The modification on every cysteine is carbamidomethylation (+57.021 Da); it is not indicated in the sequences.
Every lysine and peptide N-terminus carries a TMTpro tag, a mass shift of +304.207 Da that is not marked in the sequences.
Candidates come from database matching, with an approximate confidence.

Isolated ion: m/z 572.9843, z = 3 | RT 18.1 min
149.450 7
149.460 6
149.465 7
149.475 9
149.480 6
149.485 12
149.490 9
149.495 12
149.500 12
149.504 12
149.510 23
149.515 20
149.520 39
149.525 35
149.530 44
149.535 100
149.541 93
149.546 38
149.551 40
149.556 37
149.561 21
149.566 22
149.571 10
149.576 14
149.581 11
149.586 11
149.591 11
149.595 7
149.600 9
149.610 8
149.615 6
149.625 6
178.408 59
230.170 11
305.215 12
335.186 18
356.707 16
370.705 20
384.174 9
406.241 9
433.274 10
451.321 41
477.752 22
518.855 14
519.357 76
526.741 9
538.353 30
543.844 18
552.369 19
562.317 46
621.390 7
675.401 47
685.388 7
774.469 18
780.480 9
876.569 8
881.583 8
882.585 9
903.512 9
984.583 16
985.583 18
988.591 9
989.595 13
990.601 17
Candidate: QEIVEEM[Oxidation]SK (confident, 99%)
Modifications: oxidation on M7 | Elemental formula: C61[13C]14H127N13[15N]4O25S | Calculated mass: 1715.9261 Da | Precursor mass error: +2.9 ppm | Share of listed intensity explained: 17% | Cleavages seen: 8 of 8 | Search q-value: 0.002
Annotation:
149.450 7 none
149.460 6 none
149.465 7 none
149.475 9 none
149.480 6 none
149.485 12 none
149.490 9 none
149.495 12 none
149.500 12 none
149.504 12 none
149.510 23 none
149.515 20 none
149.520 39 none
149.525 35 none
149.530 44 none
149.535 100 none
149.541 93 none
149.546 38 none
149.551 40 none
149.556 37 none
149.561 21 none
149.566 22 none
149.571 10 none
149.576 14 none
149.581 11 none
149.586 11 none
149.591 11 none
149.595 7 none
149.600 9 none
149.610 8 none
149.615 6 none
149.625 6 none
178.408 59 none
230.170 11 none
305.215 12 intact tag
335.186 18 none
356.707 16 none
370.705 20 none
384.174 9 none
406.241 9 none
433.274 10 b1
451.321 41 y1
477.752 22 none
518.855 14 none
519.357 76 none
526.741 9 none
538.353 30 y2
543.844 18 none
552.369 19 none
562.317 46 b2
621.390 7 y3-CH4SO
675.401 47 b3
685.388 7 y3
774.469 18 b4
780.480 9 none
876.569 8 none
881.583 8 none
882.585 9 none
903.512 9 b5
984.583 16 none
985.583 18 none
988.591 9 none
989.595 13 none
990.601 17 none

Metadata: The sample comes from Homo sapiens. Protease: trypsin. Fragmentation by HCD; spectra measured on Orbitrap Fusion Lumos.